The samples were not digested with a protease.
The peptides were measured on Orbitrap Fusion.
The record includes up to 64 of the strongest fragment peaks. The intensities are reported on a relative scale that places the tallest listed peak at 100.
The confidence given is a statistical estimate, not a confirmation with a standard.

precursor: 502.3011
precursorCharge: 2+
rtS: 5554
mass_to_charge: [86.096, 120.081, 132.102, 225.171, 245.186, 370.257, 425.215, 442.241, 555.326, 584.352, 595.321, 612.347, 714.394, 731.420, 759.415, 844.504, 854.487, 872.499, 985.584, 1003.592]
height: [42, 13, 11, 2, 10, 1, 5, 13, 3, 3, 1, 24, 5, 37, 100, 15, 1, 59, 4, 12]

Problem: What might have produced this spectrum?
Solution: RIGDIGFIL 99%

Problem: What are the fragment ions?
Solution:
- 86.096: Imm-L/I
- 120.081: Imm-F
- 132.102: y1
- 245.186: y2
- 425.215: b4-NH3
- 442.241: b4
- 555.326: b5
- 584.352: a6
- 595.321: b6-NH3
- 612.347: b6
- 731.420: a7
- 759.415: b7
- 844.504: a8
- 854.487: b8-H2O
- 872.499: b8
- 1003.592: p

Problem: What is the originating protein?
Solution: NADH-ubiquinone oxidoreductase chain 5 (MT-ND5, P03915), residues 176 to 184.